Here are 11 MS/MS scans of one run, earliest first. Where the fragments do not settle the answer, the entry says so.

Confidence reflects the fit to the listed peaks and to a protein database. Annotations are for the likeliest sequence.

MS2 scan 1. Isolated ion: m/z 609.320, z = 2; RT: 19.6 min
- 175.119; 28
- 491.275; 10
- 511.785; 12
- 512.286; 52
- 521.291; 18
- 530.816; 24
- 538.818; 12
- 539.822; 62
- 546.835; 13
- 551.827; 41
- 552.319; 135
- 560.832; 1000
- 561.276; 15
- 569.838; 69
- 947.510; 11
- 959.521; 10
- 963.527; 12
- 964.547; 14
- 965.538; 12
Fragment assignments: y1+ (175.119)
Ranking:
1) [+304.2071]-RS[+79.9663]QSVTR | 30%
2) [+304.2071]-RSQS[+79.9663]VTR | 20%
3) [+304.2071]-RSQSVT[+79.9663]R | 10%

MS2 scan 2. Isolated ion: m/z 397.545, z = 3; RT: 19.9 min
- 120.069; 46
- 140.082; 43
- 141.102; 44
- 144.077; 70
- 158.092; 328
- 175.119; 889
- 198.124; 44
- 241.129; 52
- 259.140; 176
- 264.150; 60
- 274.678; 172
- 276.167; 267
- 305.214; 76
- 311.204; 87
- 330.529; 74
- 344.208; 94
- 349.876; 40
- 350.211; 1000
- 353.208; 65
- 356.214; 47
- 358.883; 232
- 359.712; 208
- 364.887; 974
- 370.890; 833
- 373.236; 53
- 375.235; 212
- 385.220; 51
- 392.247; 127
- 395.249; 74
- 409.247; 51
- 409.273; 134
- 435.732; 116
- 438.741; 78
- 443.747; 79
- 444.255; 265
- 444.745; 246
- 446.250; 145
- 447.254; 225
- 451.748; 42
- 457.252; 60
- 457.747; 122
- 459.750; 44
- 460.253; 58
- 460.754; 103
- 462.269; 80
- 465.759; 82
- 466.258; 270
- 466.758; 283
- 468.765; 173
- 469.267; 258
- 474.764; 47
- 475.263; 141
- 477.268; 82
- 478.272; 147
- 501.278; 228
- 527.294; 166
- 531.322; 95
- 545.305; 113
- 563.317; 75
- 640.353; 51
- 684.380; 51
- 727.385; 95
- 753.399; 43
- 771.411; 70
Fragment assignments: y1-NH3+ (158.092), y1+ (175.119), y2-NH3+ (259.140), b2++ (274.678), y2+ (276.167), whole tag (305.214), b4-H3PO4++ (359.712), p-H3PO4+++ (364.887), y3+ (375.235), b1+ (392.247), b5-H3PO4++ (409.247), y4-H3PO4+ (444.255), b2-NH3+ (531.322), y5-H3PO4+ (545.305)
Ranking:
1) [+304.2071]-SRTS[+79.9663]VTR | 65%
2) [+304.2071]-SRT[+79.9663]SVTR | 35%

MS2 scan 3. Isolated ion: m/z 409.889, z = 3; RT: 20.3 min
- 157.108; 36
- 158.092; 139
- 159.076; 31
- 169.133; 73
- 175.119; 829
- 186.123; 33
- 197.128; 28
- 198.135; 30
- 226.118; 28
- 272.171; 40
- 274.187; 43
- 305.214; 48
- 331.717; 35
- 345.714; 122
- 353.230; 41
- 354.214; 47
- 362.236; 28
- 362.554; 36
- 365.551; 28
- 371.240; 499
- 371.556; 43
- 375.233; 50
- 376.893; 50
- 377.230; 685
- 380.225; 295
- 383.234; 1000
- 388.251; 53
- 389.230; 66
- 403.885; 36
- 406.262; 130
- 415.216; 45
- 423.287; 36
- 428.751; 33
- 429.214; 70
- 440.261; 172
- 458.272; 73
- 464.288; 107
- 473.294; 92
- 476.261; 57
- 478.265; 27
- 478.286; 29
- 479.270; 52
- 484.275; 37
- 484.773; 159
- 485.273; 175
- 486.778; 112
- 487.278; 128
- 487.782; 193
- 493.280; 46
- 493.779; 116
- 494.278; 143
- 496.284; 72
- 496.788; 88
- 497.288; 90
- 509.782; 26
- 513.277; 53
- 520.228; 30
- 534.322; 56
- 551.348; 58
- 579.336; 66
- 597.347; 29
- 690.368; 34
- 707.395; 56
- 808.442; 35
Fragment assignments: y1-H2O+ (157.108), y1-NH3+ (158.092), internal PV-CO (169.133), y1+ (175.119), y3++ (186.123), internal PV (197.128), y2+ (274.187), whole tag (305.214), b3++ (345.714), y3-H2O+ (353.230), y3-NH3+ (354.214), y3+ (371.240), p-H3PO4+++ (377.230), b4-H3PO4++ (380.225), p-H2O+++ (403.885), b1+ (406.262), b5-H3PO4++ (428.751), b4++ (429.214), y4-H3PO4+ (440.261), b6-H3PO4++ (478.286), y4-H2O+ (520.228), b2+ (534.322)
Ranking:
1) [+304.2071]-TQRS[+79.9663]PVR | 99%

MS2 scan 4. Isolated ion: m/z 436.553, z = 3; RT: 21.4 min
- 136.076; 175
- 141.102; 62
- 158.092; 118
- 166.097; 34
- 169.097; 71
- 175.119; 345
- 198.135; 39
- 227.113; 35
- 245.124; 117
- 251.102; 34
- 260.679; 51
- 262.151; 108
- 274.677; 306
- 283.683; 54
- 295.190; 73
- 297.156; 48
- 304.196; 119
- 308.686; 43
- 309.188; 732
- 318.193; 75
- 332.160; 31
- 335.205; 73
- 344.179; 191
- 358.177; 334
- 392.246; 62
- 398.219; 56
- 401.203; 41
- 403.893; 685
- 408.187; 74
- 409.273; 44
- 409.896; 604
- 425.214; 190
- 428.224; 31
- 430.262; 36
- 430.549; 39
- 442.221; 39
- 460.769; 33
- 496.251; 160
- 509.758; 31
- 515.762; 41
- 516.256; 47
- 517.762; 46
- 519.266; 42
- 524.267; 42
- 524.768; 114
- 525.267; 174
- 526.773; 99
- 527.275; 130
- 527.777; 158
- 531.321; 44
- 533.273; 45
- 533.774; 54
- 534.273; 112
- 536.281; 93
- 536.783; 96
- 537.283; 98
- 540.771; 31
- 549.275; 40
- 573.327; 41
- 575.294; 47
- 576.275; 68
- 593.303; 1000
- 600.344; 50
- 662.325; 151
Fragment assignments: imm. Y (136.076), internal PA-CO (141.102), y1-NH3+ (158.092), internal PA (169.097), y1+ (175.119), y2-NH3+ (245.124), internal YS (251.102), y2+ (262.151), b2++ (274.677), y5++ (297.156), b3-H3PO4++ (309.188), internal PAY (332.160), b3++ (358.177), b1+ (392.246), p-H3PO4+++ (403.893), y3-NH3+ (408.187), y3+ (425.214), p-H2O+++ (430.549), b5++ (442.221), y4+ (496.251), b2-NH3+ (531.321), y5-H2O+ (575.294), y5-NH3+ (576.275), y5+ (593.303), y6-H3PO4+ (662.325)
Ranking:
1) [+304.2071]-SRS[+79.9663]PAYSR | 99%

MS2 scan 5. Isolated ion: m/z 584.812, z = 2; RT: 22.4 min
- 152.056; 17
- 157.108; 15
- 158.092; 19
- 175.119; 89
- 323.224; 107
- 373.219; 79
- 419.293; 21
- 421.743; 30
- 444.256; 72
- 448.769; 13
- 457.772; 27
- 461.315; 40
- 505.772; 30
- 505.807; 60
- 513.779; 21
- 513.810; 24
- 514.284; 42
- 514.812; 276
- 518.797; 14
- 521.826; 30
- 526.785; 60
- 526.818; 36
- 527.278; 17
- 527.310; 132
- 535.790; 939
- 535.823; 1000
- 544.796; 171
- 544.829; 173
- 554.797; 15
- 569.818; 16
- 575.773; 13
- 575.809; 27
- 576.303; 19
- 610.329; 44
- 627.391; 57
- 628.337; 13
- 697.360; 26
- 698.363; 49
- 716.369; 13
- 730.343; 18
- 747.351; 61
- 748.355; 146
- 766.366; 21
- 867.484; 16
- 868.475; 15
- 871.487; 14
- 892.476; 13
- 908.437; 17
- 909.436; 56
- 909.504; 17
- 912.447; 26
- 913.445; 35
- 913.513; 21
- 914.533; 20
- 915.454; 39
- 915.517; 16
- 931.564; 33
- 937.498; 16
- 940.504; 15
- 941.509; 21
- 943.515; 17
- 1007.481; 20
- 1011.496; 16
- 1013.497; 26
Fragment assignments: y1-H2O+ (157.108), y1-NH3+ (158.092), y1+ (175.119), y4+ (444.256), b6-H3PO4++ (448.769), b1+ (461.315), p-H3PO4++ (535.823), p-H2O++ (575.809), p-NH3++ (576.303), y6-H3PO4+ (610.329), b3-H3PO4+ (627.391), a3+ (697.360)
Ranking:
1) [+304.2071]-RPS[+79.9663]PTAR | 90%

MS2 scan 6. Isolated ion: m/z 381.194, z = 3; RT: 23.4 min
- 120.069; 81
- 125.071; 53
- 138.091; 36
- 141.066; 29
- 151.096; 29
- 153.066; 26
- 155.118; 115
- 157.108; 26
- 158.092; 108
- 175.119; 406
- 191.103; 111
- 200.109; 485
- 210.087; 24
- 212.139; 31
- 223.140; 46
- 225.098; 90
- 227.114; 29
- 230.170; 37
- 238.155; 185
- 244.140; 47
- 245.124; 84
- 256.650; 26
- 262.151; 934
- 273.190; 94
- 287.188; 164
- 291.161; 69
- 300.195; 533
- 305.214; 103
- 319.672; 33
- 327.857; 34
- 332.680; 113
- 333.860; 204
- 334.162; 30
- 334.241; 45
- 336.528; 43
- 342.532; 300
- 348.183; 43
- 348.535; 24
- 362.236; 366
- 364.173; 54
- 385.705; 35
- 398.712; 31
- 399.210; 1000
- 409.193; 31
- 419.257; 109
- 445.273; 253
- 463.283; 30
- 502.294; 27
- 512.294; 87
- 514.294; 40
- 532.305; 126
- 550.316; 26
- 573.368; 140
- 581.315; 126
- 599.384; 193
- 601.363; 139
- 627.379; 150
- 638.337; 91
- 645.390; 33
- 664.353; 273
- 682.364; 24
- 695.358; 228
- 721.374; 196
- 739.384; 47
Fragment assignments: y1-H2O+ (157.108), y1-NH3+ (158.092), y1+ (175.119), y3-H2O++ (191.103), y3++ (200.109), internal HS (225.098), y2-H2O+ (244.140), y2-NH3+ (245.124), y4++ (256.650), y2+ (262.151), y5-H3PO4++ (291.161), whole tag (305.214), a1+ (334.241), p-H3PO4+++ (348.535), b1+ (362.236), y3+ (399.210), b2-H2O+ (445.273), b2+ (463.283), y4+ (512.294), b3-H3PO4+ (532.305), y5-H3PO4+ (581.315), b4-H3PO4+ (645.390), y6-H3PO4+ (682.364)
Ranking:
1) [+304.2071]-GTS[+79.9663]LHSR | 99%

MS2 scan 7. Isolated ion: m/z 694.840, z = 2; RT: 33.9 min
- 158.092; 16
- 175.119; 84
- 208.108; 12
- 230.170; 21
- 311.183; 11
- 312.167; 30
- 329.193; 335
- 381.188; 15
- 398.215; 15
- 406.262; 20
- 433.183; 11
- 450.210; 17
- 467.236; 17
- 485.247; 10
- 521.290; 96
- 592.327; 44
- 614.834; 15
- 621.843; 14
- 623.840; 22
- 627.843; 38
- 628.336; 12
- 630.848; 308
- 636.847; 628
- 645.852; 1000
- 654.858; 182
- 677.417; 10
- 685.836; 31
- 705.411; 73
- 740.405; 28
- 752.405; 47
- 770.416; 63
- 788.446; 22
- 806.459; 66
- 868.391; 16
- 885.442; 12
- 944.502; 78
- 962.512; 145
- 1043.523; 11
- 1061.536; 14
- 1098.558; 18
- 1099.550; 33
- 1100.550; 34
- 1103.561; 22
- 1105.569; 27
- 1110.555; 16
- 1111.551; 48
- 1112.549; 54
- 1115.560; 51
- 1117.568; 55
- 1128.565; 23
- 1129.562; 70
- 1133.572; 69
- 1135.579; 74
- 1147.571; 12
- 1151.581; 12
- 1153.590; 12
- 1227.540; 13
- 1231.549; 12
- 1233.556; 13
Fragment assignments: y1-NH3+ (158.092), y1+ (175.119), y3-H2O+ (311.183), y3-NH3+ (312.167), y3+ (329.193), y4-H3PO4+ (398.215), b1+ (406.262), y5-H3PO4+ (485.247), b2+ (521.290), b3+ (592.327), p-H3PO4++ (645.852), a4+ (677.417), p-H2O++ (685.836), b4+ (705.411), y8-H3PO4+ (770.416), b5-H2O+ (788.446), b5+ (806.459), y8+ (868.391), y9-H3PO4+ (885.442), b7-H3PO4+ (962.512)
Ranking:
1) [+304.2071]-TDALTSS[+79.9663]PGR | 98%

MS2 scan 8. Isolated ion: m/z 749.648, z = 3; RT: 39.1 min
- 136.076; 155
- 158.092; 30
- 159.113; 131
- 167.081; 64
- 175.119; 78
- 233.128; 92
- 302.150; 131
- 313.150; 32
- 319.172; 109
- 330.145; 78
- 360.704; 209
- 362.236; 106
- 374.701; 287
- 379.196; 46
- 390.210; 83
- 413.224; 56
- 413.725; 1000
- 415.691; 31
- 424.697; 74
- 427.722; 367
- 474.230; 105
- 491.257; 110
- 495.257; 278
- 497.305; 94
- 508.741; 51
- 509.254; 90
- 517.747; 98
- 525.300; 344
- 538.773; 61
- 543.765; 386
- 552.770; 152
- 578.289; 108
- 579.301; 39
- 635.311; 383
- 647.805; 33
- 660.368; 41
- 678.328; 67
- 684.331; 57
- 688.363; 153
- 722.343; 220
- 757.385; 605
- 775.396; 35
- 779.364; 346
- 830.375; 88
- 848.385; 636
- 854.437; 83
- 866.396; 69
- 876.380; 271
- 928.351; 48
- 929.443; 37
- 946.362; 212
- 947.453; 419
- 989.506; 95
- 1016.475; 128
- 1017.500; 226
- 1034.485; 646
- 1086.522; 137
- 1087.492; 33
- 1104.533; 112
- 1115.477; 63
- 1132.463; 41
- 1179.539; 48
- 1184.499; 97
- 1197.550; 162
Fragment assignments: imm. Y (136.076), y1-NH3+ (158.092), y1+ (175.119), y3-NH3+ (302.150), y3+ (319.172), b1+ (362.236), y4+ (390.210), y10-H3PO4++ (424.697), y5-NH3+ (474.230), y5+ (491.257), a2+ (497.305), y12-H3PO4++ (517.747), b2+ (525.300), y6+ (578.289), y7+ (635.311), y14-H3PO4++ (647.805), a3+ (660.368), b3+ (688.363), y8+ (722.343), b4-H3PO4+ (757.385), y9+ (779.364), y10-H3PO4+ (848.385), b5-H3PO4+ (854.437), y10-H2O+ (928.351), y10+ (946.362), y11-H3PO4+ (947.453), b6-H3PO4+ (1017.500), y12-H3PO4+ (1034.485), b7-H3PO4+ (1104.533), b6+ (1115.477), y12+ (1132.463), b7-H2O+ (1184.499), y13-H3PO4+ (1197.550)
Ranking:
1) [+304.2071]-GYYS[+79.9663]PYSVS[+79.9663]GSGSTAGSR | 99%

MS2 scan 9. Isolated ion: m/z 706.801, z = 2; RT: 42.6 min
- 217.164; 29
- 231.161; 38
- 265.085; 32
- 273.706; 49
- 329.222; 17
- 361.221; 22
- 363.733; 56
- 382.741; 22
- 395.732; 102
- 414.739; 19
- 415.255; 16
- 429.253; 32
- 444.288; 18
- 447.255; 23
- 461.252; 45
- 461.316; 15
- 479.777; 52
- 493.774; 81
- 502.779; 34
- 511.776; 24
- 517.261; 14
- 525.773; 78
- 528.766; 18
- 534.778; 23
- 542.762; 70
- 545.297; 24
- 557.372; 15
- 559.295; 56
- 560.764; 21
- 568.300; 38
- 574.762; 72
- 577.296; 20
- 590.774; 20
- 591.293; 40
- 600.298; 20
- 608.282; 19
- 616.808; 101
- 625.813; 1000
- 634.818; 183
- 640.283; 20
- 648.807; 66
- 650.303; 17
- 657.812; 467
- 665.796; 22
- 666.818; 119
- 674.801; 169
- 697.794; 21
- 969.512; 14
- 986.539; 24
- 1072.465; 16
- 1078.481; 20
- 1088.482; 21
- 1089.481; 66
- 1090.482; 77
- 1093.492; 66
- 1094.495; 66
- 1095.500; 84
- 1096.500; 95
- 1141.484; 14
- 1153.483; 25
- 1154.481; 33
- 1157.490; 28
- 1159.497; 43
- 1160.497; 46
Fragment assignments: y2+ (265.085), b4-H3PO4++ (395.732), b5-H3PO4++ (461.252), b1+ (461.316), b6-H3PO4++ (525.773), b2-NH3+ (557.372), b6++ (574.762), b7-H3PO4++ (591.293), b7++ (640.283), p-H3PO4++ (657.812), p-CH4SO++ (674.801), p-H2O++ (697.794)
Ranking:
1) [+304.2071]-RLM[+15.9949]S[+79.9663]MEMD | 95%

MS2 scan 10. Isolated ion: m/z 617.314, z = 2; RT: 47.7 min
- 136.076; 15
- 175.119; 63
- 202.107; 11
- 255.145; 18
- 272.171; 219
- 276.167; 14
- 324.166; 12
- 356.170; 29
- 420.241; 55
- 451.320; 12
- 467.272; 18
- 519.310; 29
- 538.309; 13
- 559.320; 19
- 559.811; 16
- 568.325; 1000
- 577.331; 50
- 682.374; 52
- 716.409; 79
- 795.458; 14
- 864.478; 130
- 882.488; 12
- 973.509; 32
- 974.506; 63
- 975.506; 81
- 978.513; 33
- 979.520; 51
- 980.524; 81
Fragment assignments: imm. Y (136.076), y1+ (175.119), y2-NH3+ (255.145), y2+ (272.171), b1+ (420.241), b2+ (519.310), p-H3PO4++ (568.325), b3+ (682.374), y6-H3PO4+ (716.409), b4+ (795.458), b5-H3PO4+ (864.478)
Ranking:
1) [+304.2071]-DVYLS[+79.9663]PR | 95%

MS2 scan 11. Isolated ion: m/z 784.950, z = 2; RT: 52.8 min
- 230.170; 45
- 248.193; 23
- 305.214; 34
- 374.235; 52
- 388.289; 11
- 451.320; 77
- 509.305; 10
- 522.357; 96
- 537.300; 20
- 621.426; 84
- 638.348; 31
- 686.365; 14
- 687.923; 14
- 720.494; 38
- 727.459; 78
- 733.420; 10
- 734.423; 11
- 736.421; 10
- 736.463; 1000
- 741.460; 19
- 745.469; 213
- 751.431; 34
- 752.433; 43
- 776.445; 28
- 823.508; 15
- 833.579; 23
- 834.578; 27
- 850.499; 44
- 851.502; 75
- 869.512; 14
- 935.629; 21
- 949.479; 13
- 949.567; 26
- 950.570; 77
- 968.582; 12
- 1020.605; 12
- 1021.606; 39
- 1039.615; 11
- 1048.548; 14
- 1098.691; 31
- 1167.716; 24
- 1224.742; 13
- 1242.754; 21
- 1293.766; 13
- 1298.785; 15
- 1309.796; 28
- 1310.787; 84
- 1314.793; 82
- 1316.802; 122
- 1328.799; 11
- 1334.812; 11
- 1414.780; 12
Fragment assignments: whole tag (305.214), y1+ (451.320), y2+ (522.357), b2-H3PO4+ (537.300), y3+ (621.426), b3-H3PO4+ (638.348), y4+ (720.494), b4-H3PO4+ (751.431), p-NH3++ (776.445), y5+ (833.579), b5-H3PO4+ (850.499), b6-H3PO4+ (949.567), b7-H3PO4+ (1020.605)
Ranking:
1) [+304.2071]-S[+79.9663]YTLVVAK[+304.2071] | 95%

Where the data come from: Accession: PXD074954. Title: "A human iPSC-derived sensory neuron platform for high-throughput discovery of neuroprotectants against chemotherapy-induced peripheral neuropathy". Sample species: Homo sapiens. SDS lysis, reduction/alkylation, methanol/chloroform precipitation, Lys-C/trypsin digestion, Fe-NTA phosphopeptide enrichment, TMTpro 18plex labelling, high-pH reversed-phase fractionation into 24 fractions, LC-MS/MS on Orbitrap Ascend. Conditions of this sample: run type: fraction series; extract: Fe-NTA phosphopeptide enrichment; fraction: 21. enzyme=trypsin. Acquisition: HCD on Orbitrap Ascend.